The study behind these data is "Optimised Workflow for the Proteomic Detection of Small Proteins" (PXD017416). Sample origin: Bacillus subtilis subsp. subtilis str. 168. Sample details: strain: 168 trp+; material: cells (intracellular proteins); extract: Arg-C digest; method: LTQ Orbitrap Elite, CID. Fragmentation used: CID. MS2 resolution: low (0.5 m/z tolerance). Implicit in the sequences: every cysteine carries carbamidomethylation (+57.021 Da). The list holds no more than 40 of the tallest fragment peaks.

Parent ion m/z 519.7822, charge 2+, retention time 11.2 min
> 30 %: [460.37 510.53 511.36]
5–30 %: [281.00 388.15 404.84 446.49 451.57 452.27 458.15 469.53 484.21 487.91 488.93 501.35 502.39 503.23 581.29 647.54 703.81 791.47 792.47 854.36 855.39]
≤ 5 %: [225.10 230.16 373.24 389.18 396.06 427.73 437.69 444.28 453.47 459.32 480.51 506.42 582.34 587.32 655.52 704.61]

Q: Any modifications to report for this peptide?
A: No, nothing to report.

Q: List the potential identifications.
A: KSVHEPLQT - 95%

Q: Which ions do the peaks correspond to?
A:
- 458.15: y4
- 587.32: y5
- 452.27: b4
- 581.29: b5
- 791.47: b7
- 460.37: b8^2
- 230.16: y2-18
- 510.53: parent-18^2
- 459.32: y4 iso1
- 582.34: b5 iso1
- 792.47: b7 iso1